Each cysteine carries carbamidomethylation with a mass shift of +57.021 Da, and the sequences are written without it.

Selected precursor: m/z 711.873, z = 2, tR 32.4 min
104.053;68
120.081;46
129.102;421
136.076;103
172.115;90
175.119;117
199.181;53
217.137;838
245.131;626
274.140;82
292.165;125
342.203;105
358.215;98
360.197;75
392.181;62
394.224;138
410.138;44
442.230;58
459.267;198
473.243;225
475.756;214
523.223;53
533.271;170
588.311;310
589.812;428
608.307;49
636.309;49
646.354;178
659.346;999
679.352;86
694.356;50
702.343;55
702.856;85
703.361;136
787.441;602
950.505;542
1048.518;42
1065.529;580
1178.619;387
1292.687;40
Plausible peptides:
#1 MLLDYKAEVNAR (prob. 99%)
PTMs: none | Elemental formula: C62H103N17O19S | Neutral mass: 1421.731 Da | Residues whose order the peaks leave open: N10-A11
Marked peaks:
175.119,y1
360.197,y3
459.267,y4
588.311,y5
659.346,y6
787.441,y7
394.224,y7^2+
950.505,y8
475.756,y8^2+
1065.529,y9
533.271,y9^2+
1178.619,y10
589.812,y10^2+
646.354,y11^2+
245.131,b2
358.215,b3
473.243,b4
636.309,b5
217.137,a2
608.307,a5
703.361,parent-NH3^2+
292.165,int YK
342.203,int LLD
392.181,int LDY
104.053,imm(M)
136.076,imm(Y)

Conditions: Sample details: run type: standard. How were the ions fragmented? By HCD. Material: synthetic peptides.